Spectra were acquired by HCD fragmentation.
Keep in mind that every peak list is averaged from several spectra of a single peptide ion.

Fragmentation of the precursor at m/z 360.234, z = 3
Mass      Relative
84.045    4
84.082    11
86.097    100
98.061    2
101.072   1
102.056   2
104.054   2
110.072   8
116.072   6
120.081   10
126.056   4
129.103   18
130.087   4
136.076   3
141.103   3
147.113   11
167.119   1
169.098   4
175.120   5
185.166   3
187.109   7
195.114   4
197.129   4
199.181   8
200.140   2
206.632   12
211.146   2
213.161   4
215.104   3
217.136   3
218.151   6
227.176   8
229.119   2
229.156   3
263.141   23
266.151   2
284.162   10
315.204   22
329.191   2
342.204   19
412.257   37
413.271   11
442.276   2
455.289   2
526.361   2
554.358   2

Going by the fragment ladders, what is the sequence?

A precursor at m/z 360.234 with charge 3+ means a neutral mass of 1077.680 Da.

The y series is read from the C-terminus and starts from water plus a proton (19.018):
y1 147.113: +128.095 = K
y2 218.151: +71.038 = A
y3 315.204: +97.053 = P
y4 412.257: +97.053 = P
Last y ion to MH+: 666.43 = a stretch of undetermined residues

b ladder, starting at 1.007 for a proton, read from the N-terminus:
b2 227.176: +226.169 = a mass that would fit L/I + L/I
b3 342.204: +115.028 = D
b5 554.358: +212.154 = a mass that would fit L/I + V

Across the two ladders, b 554.358 to the complement of y 412.257: 113.08 = L/I

What the steps support is [226.169 Da]D[212.154 Da]LPPAK; they leave the rest open. L = Leu or Ile.

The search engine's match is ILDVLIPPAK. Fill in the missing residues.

- IL: calculated 226.168, observed 226.169
- VL: calculated 212.152, observed 212.154
The whole peptide comes to 1077.680 Da, against 1077.680 measured.

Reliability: 99%
Ion assignments: imm. K-17 = 84.082 | imm. L/I = 86.097 | y1-18 = 129.103 | y1-17 = 130.087 | internal-PA-28 = 141.103 | y1 = 147.113 | internal-PP-28 = 167.119 | internal-PA = 169.098 | internal-VL-28 = 185.166 | internal-DV-28 = 187.109 | internal-PP = 195.114 | a2 = 199.181 | y2-18 = 200.140 | y4(2+) = 206.632 | internal-IP = 211.146 | internal-VL = 213.161 | internal-DV = 215.104 | y2 = 218.151 | b2 = 227.176 | internal-LD = 229.119 | internal-PPA = 266.151 | y3 = 315.204 | b3 = 342.204 | y4 = 412.257 | a5 = 526.361 | b5 = 554.358